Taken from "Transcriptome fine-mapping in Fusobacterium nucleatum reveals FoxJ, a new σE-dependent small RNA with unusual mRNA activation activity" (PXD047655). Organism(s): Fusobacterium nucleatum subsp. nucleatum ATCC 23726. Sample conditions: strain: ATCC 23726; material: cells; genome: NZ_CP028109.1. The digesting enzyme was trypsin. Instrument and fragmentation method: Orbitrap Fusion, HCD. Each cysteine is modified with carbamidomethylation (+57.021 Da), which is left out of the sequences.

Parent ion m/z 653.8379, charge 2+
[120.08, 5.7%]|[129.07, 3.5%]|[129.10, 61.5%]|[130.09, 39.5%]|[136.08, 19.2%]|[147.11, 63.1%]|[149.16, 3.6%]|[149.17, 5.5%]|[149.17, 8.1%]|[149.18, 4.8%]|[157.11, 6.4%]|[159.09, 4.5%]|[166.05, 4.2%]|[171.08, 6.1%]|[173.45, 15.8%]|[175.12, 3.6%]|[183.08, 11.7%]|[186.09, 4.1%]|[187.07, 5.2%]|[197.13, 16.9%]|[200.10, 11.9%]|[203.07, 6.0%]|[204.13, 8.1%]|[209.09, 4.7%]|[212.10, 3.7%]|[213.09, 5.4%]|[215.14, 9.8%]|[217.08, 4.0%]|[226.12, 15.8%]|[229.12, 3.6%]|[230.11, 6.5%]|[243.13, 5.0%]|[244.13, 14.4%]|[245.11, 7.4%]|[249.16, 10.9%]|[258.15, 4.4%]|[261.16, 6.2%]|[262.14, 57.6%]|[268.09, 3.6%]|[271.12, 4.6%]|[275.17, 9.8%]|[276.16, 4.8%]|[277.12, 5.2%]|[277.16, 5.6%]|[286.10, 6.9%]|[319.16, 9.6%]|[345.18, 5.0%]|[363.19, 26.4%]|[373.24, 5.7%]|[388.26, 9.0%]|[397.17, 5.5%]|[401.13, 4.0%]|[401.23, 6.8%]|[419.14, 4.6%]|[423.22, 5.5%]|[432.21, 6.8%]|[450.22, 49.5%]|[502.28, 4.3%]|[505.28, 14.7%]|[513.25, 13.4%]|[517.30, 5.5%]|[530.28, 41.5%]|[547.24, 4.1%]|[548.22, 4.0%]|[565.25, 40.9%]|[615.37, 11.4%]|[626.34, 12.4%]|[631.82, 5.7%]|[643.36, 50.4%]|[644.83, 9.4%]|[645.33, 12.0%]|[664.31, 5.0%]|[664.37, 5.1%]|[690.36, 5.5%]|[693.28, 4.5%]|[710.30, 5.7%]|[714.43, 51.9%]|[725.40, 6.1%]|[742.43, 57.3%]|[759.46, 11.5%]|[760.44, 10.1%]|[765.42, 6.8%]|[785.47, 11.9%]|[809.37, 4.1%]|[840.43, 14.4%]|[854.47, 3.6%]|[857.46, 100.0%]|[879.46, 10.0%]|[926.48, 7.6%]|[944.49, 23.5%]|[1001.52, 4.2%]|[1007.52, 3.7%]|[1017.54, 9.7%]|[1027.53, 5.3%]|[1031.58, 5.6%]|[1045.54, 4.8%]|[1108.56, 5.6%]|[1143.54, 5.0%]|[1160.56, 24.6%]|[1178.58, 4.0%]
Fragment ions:
b7	857.46
y1	147.11
y1-H2O	129.10
y2	262.14
b6	742.43
a6	714.43
b5	643.36
y4	450.22
b4	530.28
y5	565.25
y1-NH3	130.09
y3	363.19
b10	1160.56
b8	944.49
b7-NH3	840.43
y2-H2O	244.13
b4-NH3	513.25
b5-NH3	626.34
precursor-NH3(2+)	645.33
a5	615.37
int IE-CO	215.14
a9	1017.54
precursor-H2O(2+)	644.83
b8-H2O	926.48
y2-NH3	245.11
b3	401.23
y4-H2O	432.21
b6-NH3	725.40
int N(+0.98)S	203.07
a3	373.24
b9-H2O	1027.53
b10-NH3	1143.54
int IE	243.13
y6	664.31
y3-H2O	345.18
b9	1045.54
b2-NH3	271.12
int N(+0.98)STD	419.14
a4	502.28
y9-H2O	1001.52
y5-H2O	547.24
int TD	217.08
y5-NH3	548.22
Proposed peptide: RMIELVN(+0.98)STDK 99%
Modifications: deamidation on N7
Calculated mass: 1305.6599 Da
Mass error: +1.1 ppm
Backbone bonds with an ion: 8 of 10
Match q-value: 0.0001
Source protein: Small ribosomal subunit protein uS10 (rpsJ, Q8RIF4)
Position in protein: 72-82
Organism: Fusobacterium nucleatum
Neutral mass: 1305.661 Da
Stretches of unproven order: R1-I3